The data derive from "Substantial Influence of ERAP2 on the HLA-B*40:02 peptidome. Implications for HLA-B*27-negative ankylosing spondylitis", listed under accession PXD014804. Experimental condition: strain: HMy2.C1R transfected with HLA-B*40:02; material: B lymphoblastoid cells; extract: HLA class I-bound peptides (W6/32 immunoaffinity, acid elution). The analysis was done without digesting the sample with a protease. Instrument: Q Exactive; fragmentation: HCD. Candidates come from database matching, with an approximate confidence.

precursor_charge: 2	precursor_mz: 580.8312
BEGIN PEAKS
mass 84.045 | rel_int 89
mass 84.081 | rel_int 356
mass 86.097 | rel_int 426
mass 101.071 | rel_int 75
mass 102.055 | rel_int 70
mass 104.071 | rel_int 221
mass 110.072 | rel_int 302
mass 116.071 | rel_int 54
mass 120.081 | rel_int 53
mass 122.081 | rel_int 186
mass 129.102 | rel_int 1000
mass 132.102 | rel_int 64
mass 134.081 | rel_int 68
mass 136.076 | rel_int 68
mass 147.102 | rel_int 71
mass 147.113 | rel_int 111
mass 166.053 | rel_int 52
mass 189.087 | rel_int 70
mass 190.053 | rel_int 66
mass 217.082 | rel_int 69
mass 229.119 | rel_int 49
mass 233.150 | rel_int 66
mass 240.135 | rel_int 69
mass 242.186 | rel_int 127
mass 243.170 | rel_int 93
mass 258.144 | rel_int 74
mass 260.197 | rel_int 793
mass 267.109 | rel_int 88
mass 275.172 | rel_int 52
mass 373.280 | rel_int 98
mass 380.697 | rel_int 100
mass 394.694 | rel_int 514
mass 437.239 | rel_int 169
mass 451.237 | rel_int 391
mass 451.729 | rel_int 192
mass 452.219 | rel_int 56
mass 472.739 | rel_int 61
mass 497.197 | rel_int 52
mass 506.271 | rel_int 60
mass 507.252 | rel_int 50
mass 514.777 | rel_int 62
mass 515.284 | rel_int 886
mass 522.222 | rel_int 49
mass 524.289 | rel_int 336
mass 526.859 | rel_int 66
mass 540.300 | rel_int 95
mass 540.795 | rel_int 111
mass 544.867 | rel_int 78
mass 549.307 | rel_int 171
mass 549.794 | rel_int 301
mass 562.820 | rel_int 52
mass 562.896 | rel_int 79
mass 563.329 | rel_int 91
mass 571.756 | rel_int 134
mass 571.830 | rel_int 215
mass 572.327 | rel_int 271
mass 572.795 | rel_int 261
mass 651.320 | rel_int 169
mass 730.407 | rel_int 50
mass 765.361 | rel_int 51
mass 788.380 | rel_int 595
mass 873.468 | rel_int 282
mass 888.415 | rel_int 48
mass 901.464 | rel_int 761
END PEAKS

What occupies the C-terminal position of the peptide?
L/I, leucine or isoleucine.

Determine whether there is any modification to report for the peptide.
No, none to report.

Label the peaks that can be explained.
b8++ 515.284 | y2+ 260.197 | b7+ 901.464 | b6+ 788.380 | b6++ 394.694 | immonium L/I 86.097 | b7++ 451.237 | immonium K-NH3 84.081 | immonium H 110.072 | a7+ 873.468 | prec-H2O++ 13C 572.327 | prec-H2O++ 571.830 | b5+ 651.320 | y2-H2O+ 242.186 | y3+ 373.280 | y2-NH3+ 243.170 | immonium E-H2O 84.045 | b2+ 267.109 | immonium E 102.055 | y1+ 132.102 | VE internal 229.119

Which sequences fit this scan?
#1 HERVEHIKL, probability 99%

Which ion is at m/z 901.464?
m/z 901.464 is identified as b7+, representing the first 7 residues (HERVEHI), charge 1+.

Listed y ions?
y1, y2 and y3.

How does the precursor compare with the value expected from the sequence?
Referenced to the computed m/z of 580.8304, the error is +1.4 ppm.